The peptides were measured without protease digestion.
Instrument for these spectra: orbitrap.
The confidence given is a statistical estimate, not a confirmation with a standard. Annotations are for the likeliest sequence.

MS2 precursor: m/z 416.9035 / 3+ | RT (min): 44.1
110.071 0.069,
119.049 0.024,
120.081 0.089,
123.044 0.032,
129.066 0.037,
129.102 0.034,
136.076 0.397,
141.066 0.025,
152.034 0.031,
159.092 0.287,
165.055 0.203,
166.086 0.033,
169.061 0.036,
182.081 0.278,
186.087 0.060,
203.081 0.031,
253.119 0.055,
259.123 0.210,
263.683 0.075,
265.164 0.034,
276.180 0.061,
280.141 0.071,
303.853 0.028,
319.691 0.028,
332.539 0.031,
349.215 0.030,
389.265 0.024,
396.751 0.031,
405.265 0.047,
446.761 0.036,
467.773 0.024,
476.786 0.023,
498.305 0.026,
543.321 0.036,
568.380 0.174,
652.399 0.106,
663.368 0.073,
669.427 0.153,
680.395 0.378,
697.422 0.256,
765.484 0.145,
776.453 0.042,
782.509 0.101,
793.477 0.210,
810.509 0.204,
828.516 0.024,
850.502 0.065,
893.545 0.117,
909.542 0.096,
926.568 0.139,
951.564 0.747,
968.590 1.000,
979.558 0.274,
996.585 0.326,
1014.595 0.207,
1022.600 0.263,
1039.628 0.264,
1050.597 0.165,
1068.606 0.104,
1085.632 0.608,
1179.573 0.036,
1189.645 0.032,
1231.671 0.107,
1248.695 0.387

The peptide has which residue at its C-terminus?
Y, that is, tyrosine.

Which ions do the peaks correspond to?
182.08 [y1] | 253.12 [y2] | 568.38 [b4] | 697.42 [b5] | 349.22 [b5(2+)] | 810.51 [b6] | 996.59 [b7] | 120.08 [b2-NH3(2+)] | 276.18 [b4-NH3(2+)] | 680.40 [b5-NH3] | 793.48 [b6-NH3] | 396.75 [b6-H2O(2+)] | 979.56 [b7-NH3] | 1050.60 [b8-NH3] | 669.43 [a5] | 782.51 [a6] | 968.59 [a7] | 1248.70 [precursor] | 136.08 [imm. Y] | 159.09 [imm. W]

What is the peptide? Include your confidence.
RVRRELWAY (very strong, 99%)

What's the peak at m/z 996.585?
m/z 996.585, ion b7, the first 7 residues (RVRRELW), charge 1+.